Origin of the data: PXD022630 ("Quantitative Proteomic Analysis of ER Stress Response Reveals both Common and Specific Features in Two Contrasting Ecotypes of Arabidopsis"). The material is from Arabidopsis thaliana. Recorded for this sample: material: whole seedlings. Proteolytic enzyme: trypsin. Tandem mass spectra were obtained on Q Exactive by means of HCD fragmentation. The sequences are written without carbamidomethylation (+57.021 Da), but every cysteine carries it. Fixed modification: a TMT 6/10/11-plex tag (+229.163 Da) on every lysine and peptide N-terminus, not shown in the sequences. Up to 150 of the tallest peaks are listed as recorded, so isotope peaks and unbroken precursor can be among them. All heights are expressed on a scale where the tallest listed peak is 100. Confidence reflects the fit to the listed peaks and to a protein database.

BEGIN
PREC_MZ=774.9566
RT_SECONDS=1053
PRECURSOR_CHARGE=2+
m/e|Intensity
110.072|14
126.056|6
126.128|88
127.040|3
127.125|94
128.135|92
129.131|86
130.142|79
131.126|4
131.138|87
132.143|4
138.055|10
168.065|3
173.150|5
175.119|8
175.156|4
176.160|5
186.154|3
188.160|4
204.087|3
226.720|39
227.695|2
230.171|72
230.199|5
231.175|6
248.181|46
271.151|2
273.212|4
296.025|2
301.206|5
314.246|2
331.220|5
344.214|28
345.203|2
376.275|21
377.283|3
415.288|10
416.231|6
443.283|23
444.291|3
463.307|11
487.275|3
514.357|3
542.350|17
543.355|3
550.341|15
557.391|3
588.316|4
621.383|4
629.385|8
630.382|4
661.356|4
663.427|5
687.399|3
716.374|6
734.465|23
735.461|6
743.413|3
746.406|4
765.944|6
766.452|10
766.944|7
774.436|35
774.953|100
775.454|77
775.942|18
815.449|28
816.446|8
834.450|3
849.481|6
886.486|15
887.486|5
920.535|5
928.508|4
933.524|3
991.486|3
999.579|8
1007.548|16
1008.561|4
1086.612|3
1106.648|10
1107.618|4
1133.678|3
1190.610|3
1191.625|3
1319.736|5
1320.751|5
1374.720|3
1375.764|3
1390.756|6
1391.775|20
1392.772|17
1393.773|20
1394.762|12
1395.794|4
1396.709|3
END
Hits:
1) NVVSADAISSK, probability 90%
Intensity explained: 73%
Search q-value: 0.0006
Order not fixed by the main ion series: none
Annotated peaks:
  126.128 reporter ion
  127.125 reporter ion
  128.135 reporter ion
  129.131 reporter ion
  130.142 reporter ion
  131.138 reporter ion
  132.143 reporter ion isotope
  230.171 intact tag
  231.175 intact tag isotope
  344.214 b1
  376.275 y1
  377.283 y1 isotope
  415.288 a2
  443.283 b2
  444.291 b2 isotope
  463.307 y2
  514.357 a3
  542.350 b3
  543.355 b3 isotope
  550.341 y3
  629.385 b4
  630.382 b4 isotope
  663.427 y4
  734.465 y5
  735.461 y5 isotope
  765.944 precursor-H2O++
  766.452 precursor-NH3++
  766.944 precursor-NH3++ isotope
  774.953 precursor++
  775.454 precursor++ isotope
  775.942 precursor++ 2nd isotope
  815.449 b6
  816.446 b6 isotope
  849.481 y6
  886.486 b7
  887.486 b7 isotope
  920.535 y7
  999.579 b8
  1007.548 y8
  1008.561 y8 isotope
  1086.612 b9